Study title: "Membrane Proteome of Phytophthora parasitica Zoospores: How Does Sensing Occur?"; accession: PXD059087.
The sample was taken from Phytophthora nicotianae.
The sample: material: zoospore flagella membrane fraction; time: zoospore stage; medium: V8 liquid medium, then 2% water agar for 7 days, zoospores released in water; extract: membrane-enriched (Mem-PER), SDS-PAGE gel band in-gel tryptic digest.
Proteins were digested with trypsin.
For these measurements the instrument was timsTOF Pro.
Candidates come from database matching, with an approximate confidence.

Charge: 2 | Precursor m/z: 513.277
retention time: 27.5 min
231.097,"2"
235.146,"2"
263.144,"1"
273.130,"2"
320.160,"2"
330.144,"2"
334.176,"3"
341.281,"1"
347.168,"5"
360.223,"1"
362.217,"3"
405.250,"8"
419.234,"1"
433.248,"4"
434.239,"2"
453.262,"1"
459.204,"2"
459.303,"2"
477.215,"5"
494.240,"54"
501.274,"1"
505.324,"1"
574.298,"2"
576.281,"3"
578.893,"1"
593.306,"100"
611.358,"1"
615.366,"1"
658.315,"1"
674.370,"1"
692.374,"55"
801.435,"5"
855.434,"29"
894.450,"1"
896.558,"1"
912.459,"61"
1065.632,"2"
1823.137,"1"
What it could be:
1) LGYVVFGDR - secure, 99%
Mods: none
Chemical formula: C48H72N12O13
Monoisotopic mass: 1024.5342 Da
Matched intensity: 90%
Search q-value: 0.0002
Measured neutral mass: 1024.539 Da
Stretches of unproven order: G7-R9
Ions assigned: 347.168 [y3]; 494.240 [y4]; 593.306 [y5]; 692.374 [y6]; 855.434 [y7]; 912.459 [y8]; 334.176 [b3]; 433.248 [b4]; 330.144 [y3-17]; 477.215 [y4-17]; 576.281 [y5-17]; 674.370 [y6-18]; 894.450 [y8-18]; 405.250 [a4]; 320.160 [int. GYV]